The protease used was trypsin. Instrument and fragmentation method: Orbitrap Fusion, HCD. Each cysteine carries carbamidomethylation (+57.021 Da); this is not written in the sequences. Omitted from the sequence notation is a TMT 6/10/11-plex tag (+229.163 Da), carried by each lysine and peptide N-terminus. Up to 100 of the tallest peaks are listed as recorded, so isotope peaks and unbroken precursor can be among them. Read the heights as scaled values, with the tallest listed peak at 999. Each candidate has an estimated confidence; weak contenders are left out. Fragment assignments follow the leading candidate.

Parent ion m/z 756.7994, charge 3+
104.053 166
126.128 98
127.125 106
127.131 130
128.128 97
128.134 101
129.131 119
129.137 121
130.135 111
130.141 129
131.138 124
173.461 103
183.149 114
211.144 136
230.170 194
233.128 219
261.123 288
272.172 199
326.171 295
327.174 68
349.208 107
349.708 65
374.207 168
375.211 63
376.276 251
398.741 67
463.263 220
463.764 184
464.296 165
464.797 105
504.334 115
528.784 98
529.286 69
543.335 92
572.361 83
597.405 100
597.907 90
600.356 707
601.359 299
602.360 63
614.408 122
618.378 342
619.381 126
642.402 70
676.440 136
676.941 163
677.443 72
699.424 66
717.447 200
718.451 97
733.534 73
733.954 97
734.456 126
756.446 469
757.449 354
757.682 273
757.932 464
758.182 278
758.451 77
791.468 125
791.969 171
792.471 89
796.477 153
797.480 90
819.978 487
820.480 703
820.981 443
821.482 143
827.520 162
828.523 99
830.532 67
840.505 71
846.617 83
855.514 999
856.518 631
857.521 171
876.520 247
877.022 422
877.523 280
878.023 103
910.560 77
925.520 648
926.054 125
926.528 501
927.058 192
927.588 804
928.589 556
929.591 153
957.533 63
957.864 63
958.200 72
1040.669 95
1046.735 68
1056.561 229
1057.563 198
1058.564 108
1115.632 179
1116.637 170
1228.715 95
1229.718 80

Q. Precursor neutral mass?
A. In daltons, 2267.376, from (m/z − 1.00728) × 3.

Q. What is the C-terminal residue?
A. Lysine, K.

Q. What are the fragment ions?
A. y1+ 376.276, y2+ 504.334, y3+ 618.378, y4+ 717.447, y5+ 830.532, y6+ 927.588, y6++ 464.296, y7+ 1040.669, b3+ 543.335, b4+ 642.402, b5+ 699.424, b7+ 855.514, b9+ 1115.632, b10+ 1228.715, y6-NH3+ 910.560, a4+ 614.408, a7+ 827.520, int. PYL 374.207, tag ion 230.170, reporter 126.128, reporter 127.125, reporter 127.131, reporter 128.128, reporter 128.134, reporter 129.131, reporter 129.137, reporter 130.135, reporter 130.141, reporter 131.138, int. PYL iso1 375.211, y6++ iso1 464.797, y3+ iso1 619.381, y4+ iso1 718.451, a7+ iso1 828.523, b7+ iso1 856.518, b7+ iso2 857.521, y6+ iso1 928.589, y6+ iso2 929.591, b9+ iso1 1116.637, b10+ iso1 1229.718

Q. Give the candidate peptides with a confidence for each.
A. IAEVGGVPYLLPLVNQK
How sure: 99%

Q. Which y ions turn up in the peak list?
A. y1, y2, y3, y4, y5, y6 and y7.

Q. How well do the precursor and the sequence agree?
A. Error +4.6 ppm vs. calculated m/z 756.7959.